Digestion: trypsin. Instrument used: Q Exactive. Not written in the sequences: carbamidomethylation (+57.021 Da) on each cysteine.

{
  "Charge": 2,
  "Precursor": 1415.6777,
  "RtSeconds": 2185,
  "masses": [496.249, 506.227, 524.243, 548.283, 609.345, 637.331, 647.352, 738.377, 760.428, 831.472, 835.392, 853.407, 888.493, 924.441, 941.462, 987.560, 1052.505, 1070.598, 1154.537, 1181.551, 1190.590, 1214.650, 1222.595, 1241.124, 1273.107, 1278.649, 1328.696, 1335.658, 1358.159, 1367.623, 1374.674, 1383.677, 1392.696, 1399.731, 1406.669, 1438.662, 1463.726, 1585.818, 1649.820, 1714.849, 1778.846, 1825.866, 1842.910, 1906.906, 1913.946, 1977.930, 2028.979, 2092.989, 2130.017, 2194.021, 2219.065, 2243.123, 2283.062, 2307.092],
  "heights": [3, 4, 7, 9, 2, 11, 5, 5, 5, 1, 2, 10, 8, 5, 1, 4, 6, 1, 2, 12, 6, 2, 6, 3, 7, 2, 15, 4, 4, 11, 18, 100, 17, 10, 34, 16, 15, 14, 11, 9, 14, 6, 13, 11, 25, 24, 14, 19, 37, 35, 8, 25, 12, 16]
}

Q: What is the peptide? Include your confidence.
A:
* DAVTHLTDAQEWAGGGSM(+15.99)VGALVGSTQR, probability 99%

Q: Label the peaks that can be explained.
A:
496.25	a(5)
506.23	b(5)-H2O
524.24	b(5)
548.28	y(5)
637.33	b(6)
647.35	y(6)
738.38	b(7)
760.43	y(7)
831.47	y(8)
835.39	b(8)-H2O
853.41	b(8)
888.49	y(9)
924.44	b(9)
987.56	y(10)
1052.51	b(10)
1070.60	y(11)-CH4SO
1181.55	b(11)
1190.59	y(24)-CH4SO^2
1214.65	y(13)-CH4SO
1222.60	y(24)^2
1273.11	y(25)^2
1278.65	y(13)
1328.70	y(15)-CH4SO
1335.66	y(14)
1358.16	y(27)^2
1367.62	b(12)
1374.67	y(15)-H2O
1383.68	parent-CH4SO^2
1392.70	y(15)
1399.73	y(16)-CH4SO
1406.67	parent-H2O^2
1438.66	b(13)
1463.73	y(16)
1585.82	y(17)-CH4SO
1649.82	y(17)
1714.85	y(18)-CH4SO
1778.85	y(18)
1842.91	y(19)-CH4SO
1906.91	y(19)
1913.95	y(20)-CH4SO
1977.93	y(20)
2028.98	y(21)-CH4SO
2092.99	y(21)
2130.02	y(22)-CH4SO
2194.02	y(22)
2219.07	b(23)-CH4SO
2283.06	b(23)
2307.09	y(23)

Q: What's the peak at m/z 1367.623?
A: The peak at m/z 1367.623 is b(12): the first 12 residues (DAVTHLTDAQEW), charge 1+.

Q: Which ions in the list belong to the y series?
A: y5, y6, y7, y8, y9, y10, y13, y14, y15, y16, y17, y18, y19, y20, y21, y22, y23, y24, y25 and y27.